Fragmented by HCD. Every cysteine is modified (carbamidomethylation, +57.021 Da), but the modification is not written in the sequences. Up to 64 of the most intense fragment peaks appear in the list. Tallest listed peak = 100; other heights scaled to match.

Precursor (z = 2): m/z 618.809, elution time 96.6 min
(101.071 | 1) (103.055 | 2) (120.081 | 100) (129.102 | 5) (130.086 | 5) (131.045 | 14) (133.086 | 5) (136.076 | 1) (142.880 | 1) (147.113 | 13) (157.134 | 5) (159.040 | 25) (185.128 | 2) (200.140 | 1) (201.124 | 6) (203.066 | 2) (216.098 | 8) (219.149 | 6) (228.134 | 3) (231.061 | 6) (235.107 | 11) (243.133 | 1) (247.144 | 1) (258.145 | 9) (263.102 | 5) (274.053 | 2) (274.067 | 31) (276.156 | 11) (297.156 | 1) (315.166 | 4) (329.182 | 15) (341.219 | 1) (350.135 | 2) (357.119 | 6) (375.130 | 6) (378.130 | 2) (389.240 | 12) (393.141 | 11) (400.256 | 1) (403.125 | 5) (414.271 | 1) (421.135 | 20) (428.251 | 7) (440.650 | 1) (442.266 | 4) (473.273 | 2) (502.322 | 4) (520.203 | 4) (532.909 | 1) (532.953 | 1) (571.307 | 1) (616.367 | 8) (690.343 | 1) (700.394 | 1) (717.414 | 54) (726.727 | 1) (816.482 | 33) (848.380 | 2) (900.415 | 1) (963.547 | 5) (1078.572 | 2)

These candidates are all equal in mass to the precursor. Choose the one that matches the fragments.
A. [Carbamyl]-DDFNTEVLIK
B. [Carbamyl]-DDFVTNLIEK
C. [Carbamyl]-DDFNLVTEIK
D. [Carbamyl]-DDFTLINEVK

B: [Carbamyl]-DDFVTNLIEK.

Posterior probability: 99%
Ion assignments: imm F (120.08), y6 (717.41), y7 (816.48), b2 (274.07), b1 (159.04), b3 (421.14), internal TNL (329.18), a1 (131.05), y1 (147.11), y3 (389.24), a3 (393.14), y2 (276.16), internal DF-CO (235.11), y2-H2O (258.15), y5 (616.37), internal TN (216.10), internal VTNL (428.25), internal VT (201.12), internal FV-CO (219.15), y1-NH3 (130.09), internal DF (263.10), y8 (963.55), y1-H2O (129.10), b3-H2O (403.13), internal VTN (315.17), internal TNLI (442.27), b4 (520.20), y4 (502.32), internal NL (228.13), y9 (1078.57), b7 (848.38), y8-H2O^2 (473.27), y6-NH3 (700.39), internal NLI (341.22), internal IE (243.13), internal VTN-H2O (297.16), internal FV (247.14), internal NL-CO (200.14)